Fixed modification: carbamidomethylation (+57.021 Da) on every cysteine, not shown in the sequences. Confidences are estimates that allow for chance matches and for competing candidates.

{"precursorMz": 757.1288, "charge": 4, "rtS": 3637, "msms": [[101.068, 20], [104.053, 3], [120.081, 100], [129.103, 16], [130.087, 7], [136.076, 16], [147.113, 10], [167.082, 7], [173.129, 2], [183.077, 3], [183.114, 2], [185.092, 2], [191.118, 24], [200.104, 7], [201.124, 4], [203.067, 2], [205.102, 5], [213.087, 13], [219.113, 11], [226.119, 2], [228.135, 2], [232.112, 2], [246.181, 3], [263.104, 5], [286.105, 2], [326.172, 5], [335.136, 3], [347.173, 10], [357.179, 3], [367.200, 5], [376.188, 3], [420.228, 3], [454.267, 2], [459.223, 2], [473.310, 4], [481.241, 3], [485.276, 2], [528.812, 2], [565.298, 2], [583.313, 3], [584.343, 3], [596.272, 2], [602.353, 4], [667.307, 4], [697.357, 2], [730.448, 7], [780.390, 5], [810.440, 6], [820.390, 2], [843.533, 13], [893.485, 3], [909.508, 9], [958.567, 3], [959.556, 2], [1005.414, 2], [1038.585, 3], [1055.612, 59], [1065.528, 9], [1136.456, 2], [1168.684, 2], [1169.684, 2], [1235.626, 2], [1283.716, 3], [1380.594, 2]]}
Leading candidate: FAQMSDTQENKDSIFDIPDIKENLVK
Reliability: 90%
Other candidates: none in contention
Monoisotopic mass: 3024.4750 Da
Error: +3.7 ppm
Intensity explained: 72%
Bonds covered: 11 of 25
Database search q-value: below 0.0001
Neutral mass: 3024.486 Da
Peaks accounted for: 104.053: imm(M), 120.081: imm(F), 129.103: y1-H2O, 130.087: y1-NH3, 147.113: y1, 173.129: internal SI-CO, 183.114: internal SI-H2O, 185.092: internal PD-CO, 191.118: a2, 200.104: internal AQ, 201.124: internal SI, 203.067: internal SD, 213.087: internal PD, 219.113: b2, 228.135: internal NL, 246.181: y2, 263.104: internal FD, 326.172: internal DIP, 347.173: b3, 357.179: internal ENL, 376.188: internal IFD, 454.267: internal PDIK, 473.310: y4, 485.276: internal IKEN, 583.313: internal PDIKE, 584.343: y5-H2O, 602.353: y5, 697.357: internal PDIKEN, 730.448: y6, 843.533: y7, 958.567: y8, 1038.585: y9-NH3, 1055.612: y9, 1283.716: y11

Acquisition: Sample conditions: material: cell pellet. Enzyme used for proteolysis: trypsin. Acquisition instrument: Q Exactive.